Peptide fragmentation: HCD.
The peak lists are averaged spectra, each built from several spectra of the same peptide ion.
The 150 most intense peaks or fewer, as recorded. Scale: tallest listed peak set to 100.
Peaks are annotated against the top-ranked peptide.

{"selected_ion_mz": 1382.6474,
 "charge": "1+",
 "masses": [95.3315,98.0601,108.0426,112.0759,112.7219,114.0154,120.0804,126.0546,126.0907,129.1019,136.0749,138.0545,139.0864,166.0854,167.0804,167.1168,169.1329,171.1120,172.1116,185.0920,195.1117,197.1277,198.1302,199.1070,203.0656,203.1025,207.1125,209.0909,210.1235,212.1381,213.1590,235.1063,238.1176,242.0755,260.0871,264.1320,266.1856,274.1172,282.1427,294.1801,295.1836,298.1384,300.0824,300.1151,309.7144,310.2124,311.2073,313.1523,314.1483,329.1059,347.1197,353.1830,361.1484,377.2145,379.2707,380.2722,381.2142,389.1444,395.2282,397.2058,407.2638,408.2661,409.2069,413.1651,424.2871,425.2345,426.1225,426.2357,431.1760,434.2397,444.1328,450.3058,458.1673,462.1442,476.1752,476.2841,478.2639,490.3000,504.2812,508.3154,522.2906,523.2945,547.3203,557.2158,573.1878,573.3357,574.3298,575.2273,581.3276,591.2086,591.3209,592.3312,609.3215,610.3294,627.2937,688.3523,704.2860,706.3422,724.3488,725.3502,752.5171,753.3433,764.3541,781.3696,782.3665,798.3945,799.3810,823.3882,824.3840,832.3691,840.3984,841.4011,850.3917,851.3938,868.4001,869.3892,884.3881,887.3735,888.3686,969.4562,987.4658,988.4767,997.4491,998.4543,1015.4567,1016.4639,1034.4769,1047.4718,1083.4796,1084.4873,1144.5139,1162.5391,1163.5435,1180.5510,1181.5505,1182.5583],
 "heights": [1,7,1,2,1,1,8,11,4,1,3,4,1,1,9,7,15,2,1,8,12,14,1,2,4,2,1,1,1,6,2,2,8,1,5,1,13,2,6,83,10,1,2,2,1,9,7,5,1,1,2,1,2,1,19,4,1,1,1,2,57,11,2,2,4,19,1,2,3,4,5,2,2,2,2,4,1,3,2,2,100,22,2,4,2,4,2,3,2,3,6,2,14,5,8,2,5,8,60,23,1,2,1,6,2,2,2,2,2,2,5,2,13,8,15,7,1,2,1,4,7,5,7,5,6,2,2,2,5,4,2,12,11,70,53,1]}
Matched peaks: 120.0804 imm. F, 166.0854 y1, 203.1025 b2, 313.1523 y2, 397.2058 b4, 887.3735 y8, 888.3686 y8 13C, 1083.4796 y10, 1084.4873 y10 13C, 1162.5391 y11-H2O, 1163.5435 y11-H2O 13C, 1180.5510 y11, 1181.5505 y11 13C, 1182.5583 y11 13C2
Possible identities:
1. TTPPVLDSDGSFF (highly likely)
Matched intensity: 18%